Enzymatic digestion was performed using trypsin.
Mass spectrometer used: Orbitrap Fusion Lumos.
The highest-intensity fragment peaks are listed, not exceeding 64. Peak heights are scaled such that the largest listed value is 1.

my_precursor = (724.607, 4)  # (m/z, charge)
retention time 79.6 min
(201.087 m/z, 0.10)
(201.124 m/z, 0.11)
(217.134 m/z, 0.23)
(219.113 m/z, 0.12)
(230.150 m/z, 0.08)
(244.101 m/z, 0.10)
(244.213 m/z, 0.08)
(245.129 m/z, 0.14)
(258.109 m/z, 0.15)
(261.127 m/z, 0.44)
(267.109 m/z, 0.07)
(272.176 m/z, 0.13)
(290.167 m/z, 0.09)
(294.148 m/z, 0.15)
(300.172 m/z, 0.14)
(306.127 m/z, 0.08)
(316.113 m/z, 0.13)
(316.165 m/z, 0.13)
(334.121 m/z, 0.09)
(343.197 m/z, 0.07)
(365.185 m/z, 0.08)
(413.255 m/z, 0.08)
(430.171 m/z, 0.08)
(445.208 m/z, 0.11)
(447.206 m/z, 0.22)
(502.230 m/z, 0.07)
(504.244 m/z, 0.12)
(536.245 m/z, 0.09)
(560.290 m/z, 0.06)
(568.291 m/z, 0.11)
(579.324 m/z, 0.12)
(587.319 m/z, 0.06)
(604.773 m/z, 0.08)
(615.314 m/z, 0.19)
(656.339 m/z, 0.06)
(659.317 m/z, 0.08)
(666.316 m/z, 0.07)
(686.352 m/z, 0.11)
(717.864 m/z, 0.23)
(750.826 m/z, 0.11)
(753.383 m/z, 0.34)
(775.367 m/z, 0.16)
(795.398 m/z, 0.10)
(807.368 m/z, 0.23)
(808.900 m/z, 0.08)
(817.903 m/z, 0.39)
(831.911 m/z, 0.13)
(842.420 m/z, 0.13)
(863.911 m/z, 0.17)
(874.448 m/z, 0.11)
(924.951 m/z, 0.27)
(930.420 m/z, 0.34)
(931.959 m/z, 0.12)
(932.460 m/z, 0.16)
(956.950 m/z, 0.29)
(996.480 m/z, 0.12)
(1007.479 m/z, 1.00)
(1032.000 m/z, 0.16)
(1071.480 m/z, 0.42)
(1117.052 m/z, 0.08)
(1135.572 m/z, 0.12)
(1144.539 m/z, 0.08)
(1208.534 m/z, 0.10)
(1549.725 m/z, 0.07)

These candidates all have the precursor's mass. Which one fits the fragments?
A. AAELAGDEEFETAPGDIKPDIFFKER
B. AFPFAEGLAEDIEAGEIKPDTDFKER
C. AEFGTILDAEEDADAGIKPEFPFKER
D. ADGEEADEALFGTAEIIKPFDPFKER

Best fit: B
b and y ions that find a matching peak: 2 for A, 17 for B, 4 for C and 2 for D.

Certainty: 99%
Marked peaks: 219.113 [b2], 258.109 [internal AEG], 290.167 [y4^2+], 316.113 [internal AED], 316.165 [b3], 445.208 [internal PFAE], 447.206 [y7-NH3^2+], 502.230 [internal PFAEG], 504.244 [y8^2+], 568.291 [y9^2+], 579.324 [y4], 615.314 [internal PFAEGL], 717.864 [y12^2+], 753.383 [y13^2+], 795.398 [y6], 808.900 [y14-H2O^2+], 817.903 [y14^2+], 874.448 [y15^2+], 931.959 [y16^2+], 932.460 [y16^2+ 13C], 996.480 [y17^2+], 1007.479 [y8], 1032.000 [y18^2+], 1117.052 [y20^2+], 1135.572 [y9]
Looks chimeric with: IM(+15.99)WLLYEHPEADFFAM(+15.99)K (3+), giving 261.127 [b2], 294.148 [y2], 365.185 [y3], 560.290 [b4], 659.317 [y5], 1071.480 [y9], 1208.534 [y10]